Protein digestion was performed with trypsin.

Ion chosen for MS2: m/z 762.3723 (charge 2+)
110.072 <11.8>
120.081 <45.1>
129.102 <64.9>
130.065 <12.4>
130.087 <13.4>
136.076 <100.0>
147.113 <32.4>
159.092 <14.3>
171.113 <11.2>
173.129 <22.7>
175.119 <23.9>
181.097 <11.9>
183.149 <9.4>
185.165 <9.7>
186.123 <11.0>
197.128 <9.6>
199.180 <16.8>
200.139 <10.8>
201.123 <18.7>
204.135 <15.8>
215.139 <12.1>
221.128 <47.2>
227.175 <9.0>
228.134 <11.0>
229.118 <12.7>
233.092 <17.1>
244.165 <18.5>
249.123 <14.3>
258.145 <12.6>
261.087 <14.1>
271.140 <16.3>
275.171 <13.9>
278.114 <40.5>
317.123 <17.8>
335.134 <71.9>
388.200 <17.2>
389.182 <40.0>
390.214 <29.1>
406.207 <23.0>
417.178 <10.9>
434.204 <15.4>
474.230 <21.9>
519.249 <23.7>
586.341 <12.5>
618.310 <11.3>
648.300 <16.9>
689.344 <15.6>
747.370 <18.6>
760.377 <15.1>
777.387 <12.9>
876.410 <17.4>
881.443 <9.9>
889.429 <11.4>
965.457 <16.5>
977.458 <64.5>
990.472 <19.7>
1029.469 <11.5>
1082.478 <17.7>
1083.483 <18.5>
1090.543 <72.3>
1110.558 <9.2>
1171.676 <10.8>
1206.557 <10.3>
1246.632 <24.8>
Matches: {"YNGVITEVEEWGK": "99%"}
Elemental formula: C69H102N16O23 | Explained intensity: 54% | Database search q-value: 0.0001
Ions assigned: {"immonium Y": 136.08, "y9": 1090.54, "b3": 335.13, "y1-H2O": 129.10, "y8": 977.46, "b2": 278.11, "y1": 147.11, "y3": 390.21, "y11": 1246.63, "a4": 406.21, "int EV-CO": 201.12, "y6": 747.37, "b3-H2O": 317.12, "y7": 876.41, "y5": 648.30, "int NGV": 271.14, "y2": 204.14, "b4": 434.20, "immonium W": 159.09, "b2-NH3": 261.09, "y1-NH3": 130.09, "int EV": 229.12, "int IT": 215.14, "y2-H2O": 186.12, "b4-NH3": 417.18, "int IT-H2O": 197.13}
Looks chimeric with: TFDDVKFDNPLTEAAVEDQK [z=3] - b2 249.12, y2 275.17, y5 618.31, y6 689.34, y8 889.43, y9 990.47, b9 1082.48